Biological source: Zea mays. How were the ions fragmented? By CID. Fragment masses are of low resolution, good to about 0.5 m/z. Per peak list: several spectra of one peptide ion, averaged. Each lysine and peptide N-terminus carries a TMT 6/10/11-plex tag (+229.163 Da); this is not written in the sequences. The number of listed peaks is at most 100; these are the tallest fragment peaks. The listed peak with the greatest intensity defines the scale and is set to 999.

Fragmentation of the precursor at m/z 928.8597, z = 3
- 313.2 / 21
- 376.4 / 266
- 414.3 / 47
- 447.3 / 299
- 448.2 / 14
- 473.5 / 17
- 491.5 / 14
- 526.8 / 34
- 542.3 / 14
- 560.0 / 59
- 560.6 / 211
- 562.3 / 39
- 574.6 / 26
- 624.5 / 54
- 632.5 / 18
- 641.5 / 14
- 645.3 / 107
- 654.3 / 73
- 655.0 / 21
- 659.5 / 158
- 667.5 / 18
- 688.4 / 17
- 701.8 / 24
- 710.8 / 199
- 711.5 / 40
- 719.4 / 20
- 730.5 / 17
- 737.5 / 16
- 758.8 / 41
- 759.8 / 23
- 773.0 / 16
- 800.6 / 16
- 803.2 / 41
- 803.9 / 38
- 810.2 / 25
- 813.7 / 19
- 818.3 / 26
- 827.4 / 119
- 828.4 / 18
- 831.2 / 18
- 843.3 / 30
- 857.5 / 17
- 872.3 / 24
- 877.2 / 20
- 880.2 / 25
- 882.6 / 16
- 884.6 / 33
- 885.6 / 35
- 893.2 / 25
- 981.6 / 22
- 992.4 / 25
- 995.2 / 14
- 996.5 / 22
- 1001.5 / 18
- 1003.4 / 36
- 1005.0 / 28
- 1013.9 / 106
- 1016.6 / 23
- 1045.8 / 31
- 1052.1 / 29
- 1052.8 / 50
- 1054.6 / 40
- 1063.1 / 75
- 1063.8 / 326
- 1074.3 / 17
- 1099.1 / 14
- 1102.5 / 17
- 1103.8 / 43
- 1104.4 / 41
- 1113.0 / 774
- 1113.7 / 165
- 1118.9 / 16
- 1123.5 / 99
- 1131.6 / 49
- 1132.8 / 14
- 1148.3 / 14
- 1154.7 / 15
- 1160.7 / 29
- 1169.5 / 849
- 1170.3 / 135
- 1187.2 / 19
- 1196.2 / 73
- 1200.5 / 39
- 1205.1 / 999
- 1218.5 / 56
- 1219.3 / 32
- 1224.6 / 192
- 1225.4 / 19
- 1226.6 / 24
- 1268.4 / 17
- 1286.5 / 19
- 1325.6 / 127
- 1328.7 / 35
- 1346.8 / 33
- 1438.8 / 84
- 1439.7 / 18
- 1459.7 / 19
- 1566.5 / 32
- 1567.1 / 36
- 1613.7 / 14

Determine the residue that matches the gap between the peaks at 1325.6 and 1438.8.
The residue matching the gap of 113.2 is leucine or isoleucine (L/I), residue mass 113.1.

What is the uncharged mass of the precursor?
2783.557 Da = 3 × (m/z − 1.00728).

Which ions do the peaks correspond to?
{"y1": 376.4, "y2": 447.3, "y3": 560.6, "y4": 659.5, "y7": 1016.6, "y8": 1131.6, "y10": 1346.8, "b2": 414.3, "b4": 624.5, "b7": 981.6, "b8": 1052.8, "b9": 1123.5, "b10": 1224.6, "b11": 1325.6, "b12": 1438.8, "b14^2": 827.4, "b17^2": 1013.9, "b18^2": 1063.8, "b19^2": 1113.0, "b20^2": 1169.5, "b21^2": 1205.1, "y10-H2O": 1328.7, "b5-H2O": 719.4, "b12-H2O^2": 710.8, "b18-H2O^2": 1054.6, "b20-H2O^2": 1160.7, "b21-H2O^2": 1196.2, "y2 iso1": 448.2, "y8 iso1": 1132.8, "b10 iso1": 1225.4, "b12 iso1": 1439.7}

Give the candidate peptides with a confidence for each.
LAPILDEAATTLQSDEEVVIAK
Est. probability: 0.99

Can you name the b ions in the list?
b2, b4, b7, b8, b9, b10, b11, b12, b14, b17, b18, b19, b20 and b21.

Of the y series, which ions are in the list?
y1, y2, y3, y4, y7, y8 and y10.

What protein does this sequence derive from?
Protein disulfide-isomerase (PDI, P52588), residues 414 to 435.